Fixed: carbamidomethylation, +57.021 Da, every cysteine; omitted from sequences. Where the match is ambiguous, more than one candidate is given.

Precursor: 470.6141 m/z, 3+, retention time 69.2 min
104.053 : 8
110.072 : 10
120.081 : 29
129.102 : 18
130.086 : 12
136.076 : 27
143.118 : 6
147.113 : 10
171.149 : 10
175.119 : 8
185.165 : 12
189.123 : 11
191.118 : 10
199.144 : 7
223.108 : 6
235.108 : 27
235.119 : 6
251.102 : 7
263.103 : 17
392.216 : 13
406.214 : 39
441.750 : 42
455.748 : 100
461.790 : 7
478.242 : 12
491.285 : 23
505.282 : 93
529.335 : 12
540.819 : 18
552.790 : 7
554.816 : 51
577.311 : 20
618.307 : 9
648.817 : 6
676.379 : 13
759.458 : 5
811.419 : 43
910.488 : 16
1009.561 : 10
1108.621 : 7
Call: YSGLRPHVVVLVA (very strong, 99%)
Mods: none | Chemical formula: C66H108N18O16 | Explained intensity: 59% | Cleavages seen: 7 of 12 | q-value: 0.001 | Precursor neutral mass: 1408.820 Da | Order not fixed by the main ion series: Y1-S2, G3-R5, P6-H7, V12-A13
Annotated peaks: 455.748 b8(2+), 505.282 b9(2+), 554.816 b10(2+), 811.419 b7, 406.214 b7(2+), 136.076 Imm-Y, 577.311 b5, 910.488 b8, 189.123 y2, 171.149 VV-CO internal, 1009.561 b9, 110.072 Imm-H, 199.144 VV internal, 1108.621 b10, 251.102 b2, 223.108 a2, 235.119 PH internal

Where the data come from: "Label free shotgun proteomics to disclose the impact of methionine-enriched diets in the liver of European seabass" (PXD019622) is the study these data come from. The sample analysed here came from Dicentrarchus labrax. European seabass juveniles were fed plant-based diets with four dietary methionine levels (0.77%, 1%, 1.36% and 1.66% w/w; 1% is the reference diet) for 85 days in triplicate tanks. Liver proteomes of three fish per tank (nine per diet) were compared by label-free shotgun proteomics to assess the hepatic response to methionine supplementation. Recorded for this sample: material: liver; time: 85 days of feeding. Digestion enzyme: trypsin. Spectrometer: Q Exactive.